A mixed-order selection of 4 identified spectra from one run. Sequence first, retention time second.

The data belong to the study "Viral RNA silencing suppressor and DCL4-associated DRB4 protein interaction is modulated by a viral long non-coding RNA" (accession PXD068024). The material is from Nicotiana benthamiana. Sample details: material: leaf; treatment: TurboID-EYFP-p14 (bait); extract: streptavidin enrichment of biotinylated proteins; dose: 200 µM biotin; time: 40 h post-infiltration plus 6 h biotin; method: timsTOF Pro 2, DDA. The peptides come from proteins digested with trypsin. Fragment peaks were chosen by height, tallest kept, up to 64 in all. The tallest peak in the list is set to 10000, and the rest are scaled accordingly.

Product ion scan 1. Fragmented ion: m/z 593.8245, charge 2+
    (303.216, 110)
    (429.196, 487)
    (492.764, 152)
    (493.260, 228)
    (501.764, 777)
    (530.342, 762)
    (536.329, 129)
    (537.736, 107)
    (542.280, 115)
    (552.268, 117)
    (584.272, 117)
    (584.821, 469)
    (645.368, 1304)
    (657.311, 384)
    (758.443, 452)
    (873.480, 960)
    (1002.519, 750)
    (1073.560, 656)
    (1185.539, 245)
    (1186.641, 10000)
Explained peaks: y2 at 303.216 | b4 at 429.196 | y9-H2O(2+) at 492.764 | y9-NH3(2+) at 493.260 | y9(2+) at 501.764 | y5 at 530.342 | b5 at 542.280 | prec-H2O(2+) at 584.821 | y6 at 645.368 | b6 at 657.311 | y7 at 758.443 | y8 at 873.480 | y9 at 1002.519 | y10 at 1073.560 | prec at 1186.641
Sequence: LAEDIDGAVKR [very high]
Retention time: 11.3 min

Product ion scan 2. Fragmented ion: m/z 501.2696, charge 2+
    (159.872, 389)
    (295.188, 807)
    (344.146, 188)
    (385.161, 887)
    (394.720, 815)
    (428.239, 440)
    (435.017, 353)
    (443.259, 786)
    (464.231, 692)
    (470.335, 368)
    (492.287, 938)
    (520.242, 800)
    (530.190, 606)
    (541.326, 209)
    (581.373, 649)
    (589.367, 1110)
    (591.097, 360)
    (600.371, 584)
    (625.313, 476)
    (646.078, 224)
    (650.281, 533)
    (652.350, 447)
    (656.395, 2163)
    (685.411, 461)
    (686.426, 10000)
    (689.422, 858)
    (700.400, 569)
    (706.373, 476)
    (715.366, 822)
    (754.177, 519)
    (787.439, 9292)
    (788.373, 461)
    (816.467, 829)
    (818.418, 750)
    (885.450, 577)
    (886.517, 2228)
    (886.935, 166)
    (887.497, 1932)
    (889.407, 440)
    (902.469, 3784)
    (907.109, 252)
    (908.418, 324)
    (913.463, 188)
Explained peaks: b4-H2O at 385.161 | y4 at 470.335 | y5-H2O at 581.373 | y6 at 656.395 | y7 at 787.439 | y8-NH3 at 885.450 | y8 at 902.469
Sequence: VDMGEPILK [high]
Retention time: 21.9 min

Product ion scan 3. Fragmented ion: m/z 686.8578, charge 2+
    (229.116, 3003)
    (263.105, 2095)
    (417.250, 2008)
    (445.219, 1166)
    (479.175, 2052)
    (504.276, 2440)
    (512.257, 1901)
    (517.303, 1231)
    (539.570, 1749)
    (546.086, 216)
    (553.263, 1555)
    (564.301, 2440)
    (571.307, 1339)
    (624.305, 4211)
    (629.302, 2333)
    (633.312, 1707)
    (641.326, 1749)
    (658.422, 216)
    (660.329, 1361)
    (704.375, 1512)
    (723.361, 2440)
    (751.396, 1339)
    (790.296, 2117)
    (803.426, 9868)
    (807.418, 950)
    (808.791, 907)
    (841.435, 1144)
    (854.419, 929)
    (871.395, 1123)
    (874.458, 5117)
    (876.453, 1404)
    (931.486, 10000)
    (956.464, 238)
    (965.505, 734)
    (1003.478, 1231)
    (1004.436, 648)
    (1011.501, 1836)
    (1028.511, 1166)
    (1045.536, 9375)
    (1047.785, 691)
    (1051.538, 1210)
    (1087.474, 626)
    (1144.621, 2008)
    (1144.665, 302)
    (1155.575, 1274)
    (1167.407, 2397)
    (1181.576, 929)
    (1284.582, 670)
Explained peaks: b2 at 229.116 | y3 at 417.250 | y4 at 504.276 | b6-NH3 at 553.263 | b7-NH3 at 624.305 | y5 at 633.312 | b7 at 641.326 | b8-NH3 at 723.361 | y7 at 803.426 | y8 at 874.458 | y9 at 931.486 | b10 at 956.464 | y10-NH3 at 1028.511 | y10 at 1045.536 | b11-H2O at 1051.538 | b12-NH3 at 1181.576
Sequence: VEVNGAAVESLER [very high]
Retention time: 19.7 min

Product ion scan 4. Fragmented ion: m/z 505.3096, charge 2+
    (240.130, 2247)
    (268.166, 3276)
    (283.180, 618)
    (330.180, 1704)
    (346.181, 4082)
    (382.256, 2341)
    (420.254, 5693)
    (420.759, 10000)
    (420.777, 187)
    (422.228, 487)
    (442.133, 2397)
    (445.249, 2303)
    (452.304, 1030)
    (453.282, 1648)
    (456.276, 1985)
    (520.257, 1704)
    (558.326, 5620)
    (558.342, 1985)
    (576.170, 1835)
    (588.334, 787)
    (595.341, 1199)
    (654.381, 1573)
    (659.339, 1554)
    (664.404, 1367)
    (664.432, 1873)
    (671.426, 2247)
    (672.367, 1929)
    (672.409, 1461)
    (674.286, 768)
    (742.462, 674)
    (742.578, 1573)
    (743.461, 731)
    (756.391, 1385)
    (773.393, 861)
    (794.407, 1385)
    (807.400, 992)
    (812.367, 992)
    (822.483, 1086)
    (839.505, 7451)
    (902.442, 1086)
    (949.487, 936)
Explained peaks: b3 at 268.166 | y4 at 346.181 | y9(2+) at 420.254 | y5 at 445.249 | y6 at 558.342 | y7-NH3 at 654.381 | b7 at 664.432 | y7 at 671.426 | y8 at 742.462 | y9-NH3 at 822.483 | y9 at 839.505
Sequence: VAPAIIVGGGR [very high]
Retention time: 20.1 min